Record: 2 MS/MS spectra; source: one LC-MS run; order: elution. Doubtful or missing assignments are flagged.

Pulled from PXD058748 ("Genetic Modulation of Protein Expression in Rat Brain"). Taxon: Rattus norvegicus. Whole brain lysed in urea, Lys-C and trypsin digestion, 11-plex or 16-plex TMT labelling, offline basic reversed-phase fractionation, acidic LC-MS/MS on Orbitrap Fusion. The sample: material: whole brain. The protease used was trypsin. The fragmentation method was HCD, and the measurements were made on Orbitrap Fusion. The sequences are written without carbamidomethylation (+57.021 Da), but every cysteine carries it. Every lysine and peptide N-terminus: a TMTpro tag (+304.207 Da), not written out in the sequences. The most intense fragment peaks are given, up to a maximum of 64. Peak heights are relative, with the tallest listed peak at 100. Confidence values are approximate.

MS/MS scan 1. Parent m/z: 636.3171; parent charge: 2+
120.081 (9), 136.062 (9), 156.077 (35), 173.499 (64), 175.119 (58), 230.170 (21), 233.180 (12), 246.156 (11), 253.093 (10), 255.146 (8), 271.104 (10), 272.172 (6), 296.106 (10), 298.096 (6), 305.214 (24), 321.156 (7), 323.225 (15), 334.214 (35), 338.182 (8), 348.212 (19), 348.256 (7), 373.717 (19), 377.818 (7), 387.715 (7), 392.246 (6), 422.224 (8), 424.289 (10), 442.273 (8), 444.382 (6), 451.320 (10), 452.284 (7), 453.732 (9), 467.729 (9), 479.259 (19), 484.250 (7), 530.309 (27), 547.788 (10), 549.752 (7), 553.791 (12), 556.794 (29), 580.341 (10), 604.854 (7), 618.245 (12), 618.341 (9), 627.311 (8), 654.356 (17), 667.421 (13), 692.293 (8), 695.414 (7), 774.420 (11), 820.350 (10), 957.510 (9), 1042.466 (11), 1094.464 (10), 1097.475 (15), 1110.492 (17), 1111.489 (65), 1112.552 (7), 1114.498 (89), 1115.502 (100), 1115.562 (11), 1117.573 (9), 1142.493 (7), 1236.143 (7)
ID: FQGHCYR
Posterior probability: 45%
Other possibilities: none of these (55%)
Ion assignments: 120.081 imm(F) | 175.119 y1 | 305.214 tag ion | 321.156 y2-NH3 | 338.182 y2 | 387.715 b4^2 | 424.289 a1 | 452.284 b1 | 467.729 b5^2 | 580.341 b2 | 618.245 y4-NH3 | 627.311 prec-H2O^2 | 692.293 y5 | 774.420 b4 | 820.350 y6

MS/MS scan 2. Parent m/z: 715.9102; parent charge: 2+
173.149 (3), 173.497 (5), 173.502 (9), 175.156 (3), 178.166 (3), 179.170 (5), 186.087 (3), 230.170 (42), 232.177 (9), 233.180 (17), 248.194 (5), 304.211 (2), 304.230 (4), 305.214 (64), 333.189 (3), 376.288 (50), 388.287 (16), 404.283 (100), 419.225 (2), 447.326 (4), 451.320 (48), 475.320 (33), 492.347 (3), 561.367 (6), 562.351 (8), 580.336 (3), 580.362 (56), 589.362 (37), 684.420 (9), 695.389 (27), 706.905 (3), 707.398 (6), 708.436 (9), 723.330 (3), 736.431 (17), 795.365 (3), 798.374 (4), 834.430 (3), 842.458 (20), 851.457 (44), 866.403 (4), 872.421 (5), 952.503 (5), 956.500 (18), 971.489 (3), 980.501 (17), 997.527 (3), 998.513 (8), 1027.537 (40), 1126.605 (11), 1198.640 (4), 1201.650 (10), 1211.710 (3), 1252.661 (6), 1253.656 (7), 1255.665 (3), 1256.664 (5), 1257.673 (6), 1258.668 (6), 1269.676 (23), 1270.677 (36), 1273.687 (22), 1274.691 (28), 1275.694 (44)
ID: VASMASEK
Posterior probability: 40%
Other possibilities: none of these (60%)
Ion assignments: 305.214 tag ion | 376.288 a1 | 404.283 b1 | 447.326 a2 | 451.320 y1 | 475.320 b2 | 562.351 b3 | 580.362 y2 | 706.905 prec-H2O^2 | 707.398 prec-NH3^2 | 851.457 b6 | 952.503 a7 | 956.500 y6 | 980.501 b7 | 1027.537 y7